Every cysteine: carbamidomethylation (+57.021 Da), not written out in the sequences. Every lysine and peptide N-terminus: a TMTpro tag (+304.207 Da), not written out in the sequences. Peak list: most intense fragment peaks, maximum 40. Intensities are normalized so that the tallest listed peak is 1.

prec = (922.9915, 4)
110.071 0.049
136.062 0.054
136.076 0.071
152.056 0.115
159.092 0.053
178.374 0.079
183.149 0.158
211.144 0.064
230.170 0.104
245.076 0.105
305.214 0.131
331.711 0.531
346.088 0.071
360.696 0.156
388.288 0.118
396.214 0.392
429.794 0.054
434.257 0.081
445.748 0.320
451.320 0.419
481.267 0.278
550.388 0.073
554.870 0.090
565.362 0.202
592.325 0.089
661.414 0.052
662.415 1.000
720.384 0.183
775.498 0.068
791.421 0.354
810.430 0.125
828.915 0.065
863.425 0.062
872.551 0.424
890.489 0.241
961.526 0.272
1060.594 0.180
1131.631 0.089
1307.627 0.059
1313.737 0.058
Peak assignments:
  451.320 y1
  565.362 y2
  662.415 y3
  331.711 y3²⁺
  775.498 y4
  872.551 y5
  810.430 y12²⁺
  434.257 b1
  592.325 b3
  720.384 b4
  791.421 b5
  890.489 b6
  961.526 b7
  1060.594 b8
  1131.631 b9
  1313.737 b11-H3PO4
  183.149 int PL-CO
  211.144 int PL
  245.076 int ED
  305.214 whole tag
Top hit: ESAQAVAVALS(ph)PKESSEDTEVPLPNK 70%; ESAQAVAVALSPKES(ph)SEDTEVPLPNK 10%; ESAQAVAVALSPKESS(ph)EDTEVPLPNK 10%; ESAQAVAVALSPKESSEDT(ph)EVPLPNK 5%
These differ only in where the modification sits.
Taxon: Mus musculus

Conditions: The biological material was derived from Mus musculus. Sample details: material: pancreas tissue; extract: phosphopeptide enrichment (Fe-NTA). For digestion, trypsin was used. Spectra were acquired by HCD fragmentation; the instrument was Orbitrap Fusion Lumos.